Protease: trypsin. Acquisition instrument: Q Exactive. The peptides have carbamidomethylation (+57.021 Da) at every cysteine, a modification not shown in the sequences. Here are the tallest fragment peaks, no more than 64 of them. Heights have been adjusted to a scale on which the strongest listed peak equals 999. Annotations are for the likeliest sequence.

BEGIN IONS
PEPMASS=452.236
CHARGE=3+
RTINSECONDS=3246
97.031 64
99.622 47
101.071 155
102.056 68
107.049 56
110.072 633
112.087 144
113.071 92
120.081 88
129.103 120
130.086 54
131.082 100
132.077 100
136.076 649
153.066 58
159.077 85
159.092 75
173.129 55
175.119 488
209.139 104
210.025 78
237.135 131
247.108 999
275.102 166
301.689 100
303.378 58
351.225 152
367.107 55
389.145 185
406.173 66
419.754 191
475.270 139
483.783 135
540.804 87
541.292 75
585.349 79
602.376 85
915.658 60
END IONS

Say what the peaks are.
175.12 [y1]; 602.38 [y5]; 301.69 [y5 2+]; 351.23 [y6 2+]; 419.75 [y7 2+]; 483.78 [y8 2+]; 540.80 [y9 2+]; 275.10 [b2]; 389.15 [b3]; 585.35 [y5-NH3]; 475.27 [y8-NH3 2+]; 247.11 [a2]; 131.08 [int AS-CO]; 159.08 [int AS]; 209.14 [int HV-CO]; 237.14 [int HV]; 406.17 [int YNQ]; 101.07 [Imm-Q]; 110.07 [Imm-H]; 112.09 [Imm-R-NH3]; 136.08 [Imm-Y]

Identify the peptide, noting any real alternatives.
[Gln->pyro-Glu]-QYNQHVASLRR
Estimated confidence: 99%
Lower-ranked matches: none close

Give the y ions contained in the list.
y1, y5, y6, y7, y8 and y9.

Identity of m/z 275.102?
Ion b2 is the peak at m/z 275.102: the first 2 residues (QY), charge 1+.

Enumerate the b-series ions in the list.
b2 and b3.

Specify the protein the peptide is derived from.
Pentacotripeptide-repeat region of PRORP domain-containing protein (LtaPh_2904451, A0A640KL19, Leishmania tarentolae), residues 62 to 72.